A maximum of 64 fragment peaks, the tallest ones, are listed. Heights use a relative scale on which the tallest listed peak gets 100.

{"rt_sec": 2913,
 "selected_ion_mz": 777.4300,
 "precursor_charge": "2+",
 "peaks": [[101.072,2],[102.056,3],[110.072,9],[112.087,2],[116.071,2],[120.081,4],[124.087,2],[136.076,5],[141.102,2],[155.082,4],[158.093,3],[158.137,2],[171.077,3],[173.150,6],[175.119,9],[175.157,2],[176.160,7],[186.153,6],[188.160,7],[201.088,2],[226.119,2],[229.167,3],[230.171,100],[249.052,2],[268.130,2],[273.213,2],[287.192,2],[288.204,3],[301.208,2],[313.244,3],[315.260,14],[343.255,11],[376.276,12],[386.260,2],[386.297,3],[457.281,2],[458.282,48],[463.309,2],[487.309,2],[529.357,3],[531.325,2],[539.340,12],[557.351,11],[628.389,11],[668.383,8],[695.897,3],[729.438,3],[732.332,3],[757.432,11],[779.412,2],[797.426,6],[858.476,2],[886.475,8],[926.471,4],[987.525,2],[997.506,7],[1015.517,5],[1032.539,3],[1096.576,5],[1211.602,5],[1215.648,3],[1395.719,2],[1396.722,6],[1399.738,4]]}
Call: [TMT6plex]-IDVAEEEK[TMT6plex]Y
Posterior probability: 0.99
PTMs: a TMT 6/10/11-plex tag on the N-terminus and a TMT 6/10/11-plex tag on K8
Formula: C64[13C]8H114N12[15N]2O23
Bonds covered: 7 of 8
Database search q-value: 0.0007
Protein's organism: Mus musculus
Neutral mass: 1552.845 Da
Fragment assignments: intact tag 230.171; b2 458.282; a1 315.260; y2 539.340; b3 557.351; b5 757.432; b1 343.255; b4 628.389; b6 886.475; y3 668.383; y6 997.506; y4 797.426; y7 1096.576; b7 1015.517; imm Y 136.076; y8 1211.602; y5 926.471; a5 729.438; imm E 102.056; a3 529.357; a7 987.525; int(AE) 201.088; a6 858.476; int(EK[TMT6plex]) 487.309; y4-H2O 779.412

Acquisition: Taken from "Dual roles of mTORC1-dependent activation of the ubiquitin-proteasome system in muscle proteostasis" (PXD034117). Material from Mus musculus was analysed. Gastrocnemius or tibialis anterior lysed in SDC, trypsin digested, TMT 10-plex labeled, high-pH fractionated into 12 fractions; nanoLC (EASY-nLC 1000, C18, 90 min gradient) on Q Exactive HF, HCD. The sample: material: skeletal muscle. Proteins were proteolysed with trypsin. Acquisition instrument: Q Exactive HF.